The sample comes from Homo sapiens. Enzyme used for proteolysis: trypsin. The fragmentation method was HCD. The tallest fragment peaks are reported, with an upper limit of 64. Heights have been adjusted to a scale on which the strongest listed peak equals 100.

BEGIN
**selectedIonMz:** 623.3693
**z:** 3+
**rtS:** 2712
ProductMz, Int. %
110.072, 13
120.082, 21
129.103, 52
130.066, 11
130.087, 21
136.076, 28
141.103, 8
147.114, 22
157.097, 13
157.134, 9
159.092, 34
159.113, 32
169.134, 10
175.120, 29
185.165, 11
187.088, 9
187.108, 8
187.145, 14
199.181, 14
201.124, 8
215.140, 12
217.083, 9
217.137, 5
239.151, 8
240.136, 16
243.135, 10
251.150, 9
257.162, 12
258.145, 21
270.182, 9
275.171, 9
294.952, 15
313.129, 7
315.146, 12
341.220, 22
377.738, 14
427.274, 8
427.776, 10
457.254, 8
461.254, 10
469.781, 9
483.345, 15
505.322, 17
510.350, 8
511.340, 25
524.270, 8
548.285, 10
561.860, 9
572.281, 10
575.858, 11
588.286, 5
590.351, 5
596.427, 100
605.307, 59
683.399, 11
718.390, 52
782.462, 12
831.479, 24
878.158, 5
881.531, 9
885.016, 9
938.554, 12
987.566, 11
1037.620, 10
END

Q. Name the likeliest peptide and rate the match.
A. {"VGNQKRVVGVLLGSWQK": "99%"}

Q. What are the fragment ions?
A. 129.103 a2, 130.087 y1-NH3, 147.114 y1, 157.097 b2, 159.092 imm(W), 257.162 y2-H2O, 258.145 y2-NH3, 270.182 int(GVL), 275.171 y2, 315.146 int(WQ), 461.254 y3, 469.781 b9 2+, 483.345 int(KRVV), 548.285 y4, 575.858 b11 2+, 588.286 y5-NH3, 605.307 y5, 683.399 b6, 718.390 y6, 782.462 b7, 831.479 y7, 881.531 b8, 885.016 y16 2+, 938.554 b9, 987.566 y9, 1037.620 b10

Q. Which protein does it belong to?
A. 26S proteasome non-ATPase regulatory subunit 7 (PSMD7, P51665), residues 29 to 45.

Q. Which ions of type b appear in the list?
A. b2, b6, b7, b8, b9, b10 and b11.

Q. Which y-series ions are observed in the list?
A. y1, y2, y3, y4, y5, y6, y7, y9 and y16.

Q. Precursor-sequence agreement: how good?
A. The theoretical m/z is 623.3670, which gives an error of +3.7 ppm.